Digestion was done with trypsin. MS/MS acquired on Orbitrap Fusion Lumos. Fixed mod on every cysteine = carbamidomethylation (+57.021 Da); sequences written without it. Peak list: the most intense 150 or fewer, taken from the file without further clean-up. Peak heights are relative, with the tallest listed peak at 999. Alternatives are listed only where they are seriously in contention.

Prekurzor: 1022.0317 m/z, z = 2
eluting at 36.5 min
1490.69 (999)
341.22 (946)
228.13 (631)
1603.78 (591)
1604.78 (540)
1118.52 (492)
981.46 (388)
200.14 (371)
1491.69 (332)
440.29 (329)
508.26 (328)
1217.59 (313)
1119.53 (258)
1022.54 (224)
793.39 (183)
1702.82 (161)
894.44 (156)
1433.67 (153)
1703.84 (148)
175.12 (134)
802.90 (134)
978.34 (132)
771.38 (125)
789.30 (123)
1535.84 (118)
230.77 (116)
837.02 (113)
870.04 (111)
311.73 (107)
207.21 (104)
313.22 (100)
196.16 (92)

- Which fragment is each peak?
  175.12 [y1], 200.14 [a2], 228.13 [b2], 313.22 [a3], 341.22 [b3], 440.29 [b4], 508.26 [y4], 793.39 [y7], 894.44 [y8], 981.46 [y9], 1118.52 [y10], 1119.53 [y10 13C], 1217.59 [y11], 1433.67 [y13], 1490.69 [y14], 1491.69 [y14 13C], 1603.78 [y15], 1604.78 [y15 13C], 1702.82 [y16]

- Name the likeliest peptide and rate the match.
  NILVIGSEVHSTGLDMTTR
Confidence: 99%

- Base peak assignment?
  The ion y14 gives the peak at m/z 1490.69; it corresponds to the last 14 residues (GSEVHSTGLDMTTR), charge 1+.